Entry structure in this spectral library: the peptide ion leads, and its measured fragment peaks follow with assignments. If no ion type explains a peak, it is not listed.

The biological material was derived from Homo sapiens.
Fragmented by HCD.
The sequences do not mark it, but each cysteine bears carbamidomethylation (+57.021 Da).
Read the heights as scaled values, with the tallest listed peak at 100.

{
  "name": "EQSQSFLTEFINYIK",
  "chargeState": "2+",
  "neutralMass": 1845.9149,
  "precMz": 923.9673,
  "mass": [147.113, 198.088, 216.098, 240.098, 241.082, 258.109, 260.198, 285.120, 303.131, 326.145, 327.130, 344.157, 345.138, 391.199, 423.262, 455.188, 537.304, 542.218, 650.388, 797.456, 926.500, 1027.548, 1140.632, 1287.699, 1374.732, 1589.833],
  "intensity": [20, 15, 48, 100, 20, 42, 21, 14, 16, 25, 45, 19, 10, 16, 23, 28, 61, 28, 29, 42, 34, 87, 62, 37, 40, 15],
  "label": ["y1", "internal QS-H2O", "internal QS", "b2-H2O", "b2-NH3", "b2", "y2", "internal SQS-H2O", "internal SQS", "internal QSQ-H2O", "b3-H2O", "internal QSQ", "b3", "internal INY", "y3", "b4-H2O", "y4", "b5-H2O", "y5", "y6", "y7", "y8", "y9", "y10", "y11", "y13"]
}
ID confidence: 99%

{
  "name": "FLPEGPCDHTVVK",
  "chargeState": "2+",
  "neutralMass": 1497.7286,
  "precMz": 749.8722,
  "mass": [110.072, 120.081, 129.103, 130.087, 147.113, 199.108, 227.103, 233.165, 246.180, 261.160, 284.124, 446.299, 506.749, 562.265, 571.267, 583.356, 610.789, 619.795, 656.232, 676.337, 955.471, 1012.490, 1123.508, 1141.526, 1238.588],
  "intensity": [4, 26, 10, 6, 12, 16, 23, 36, 9, 11, 10, 4, 18, 8, 5, 9, 14, 100, 5, 4, 9, 30, 3, 6, 26],
  "label": ["H immonium", "F immonium", "y1-H2O", "y1-NH3", "y1", "internal PE-CO", "internal PE", "a2", "y2", "b2", "internal PEG", "y4", "y9²⁺", "y10-H2O²⁺", "y10²⁺", "y5", "y11-H2O²⁺", "y11²⁺", "internal PEGPCD", "y12²⁺", "y8", "y9", "y10-H2O", "y10", "y11"]
}
ID confidence: 99%

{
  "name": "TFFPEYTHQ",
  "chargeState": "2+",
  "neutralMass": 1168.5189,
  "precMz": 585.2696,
  "mass": [110.072, 120.082, 130.050, 136.076, 147.077, 199.108, 221.129, 227.104, 239.115, 249.124, 266.125, 284.136, 385.184, 387.677, 390.169, 402.181, 548.250, 628.277, 659.281, 677.294, 756.335, 774.347, 921.410],
  "intensity": [5, 30, 3, 2, 7, 3, 100, 7, 8, 38, 3, 17, 6, 3, 4, 1, 9, 10, 3, 6, 3, 26, 7],
  "label": ["H immonium", "F immonium", "y1-NH3", "Y immonium", "y1", "internal PE-CO", "a2", "internal PE", "internal TH", "b2", "y2-H2O", "y2", "y3", "y6²⁺", "internal PEY", "internal YTH", "y4", "internal PEYTH", "y5-H2O", "y5", "y6-H2O", "y6", "y7"]
}
ID confidence: 99%

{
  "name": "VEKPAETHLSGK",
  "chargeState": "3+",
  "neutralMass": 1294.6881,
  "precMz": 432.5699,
  "mass": [110.072, 129.103, 130.087, 141.103, 147.113, 169.098, 201.124, 204.135, 229.119, 239.116, 271.158, 291.167, 298.140, 321.681, 404.251, 461.248, 470.249, 525.786, 534.296, 541.306, 649.333, 771.401, 842.440, 939.488],
  "intensity": [4, 100, 5, 11, 5, 16, 46, 9, 9, 5, 7, 25, 9, 8, 24, 6, 59, 8, 29, 8, 9, 11, 22, 35],
  "label": ["H immonium", "y1-H2O", "y1-NH3", "internal PA-CO", "y1", "internal PA", "a2", "y2", "b2", "internal TH", "y5²⁺", "y3", "internal PAE", "y6²⁺", "y4", "y9-H2O²⁺", "y9²⁺", "y10-NH3²⁺", "y10²⁺", "y5", "internal PAETHL", "y7", "y8", "y9"]
}
ID confidence: 99%

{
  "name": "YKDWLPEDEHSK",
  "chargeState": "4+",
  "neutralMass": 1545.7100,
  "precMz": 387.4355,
  "mass": [110.072, 129.103, 130.086, 136.076, 147.113, 159.092, 199.109, 216.134, 227.103, 234.145, 292.166, 302.115, 342.131, 371.203, 407.194, 412.184, 421.189, 500.244, 593.275, 608.230, 615.275, 726.306, 744.318],
  "intensity": [16, 53, 16, 42, 20, 29, 49, 13, 28, 31, 16, 13, 30, 20, 12, 20, 100, 14, 40, 15, 57, 17, 47],
  "label": ["H immonium", "y1-H2O", "y1-NH3", "Y immonium", "y1", "W immonium", "internal PE-CO", "y2-H2O", "internal PE", "y2", "b2", "internal DW", "internal PED", "y3", "b3", "y7-H2O²⁺", "y7²⁺", "y4", "b4", "internal PEDEH", "y5", "y6-H2O", "y6"]
}
ID confidence: 99%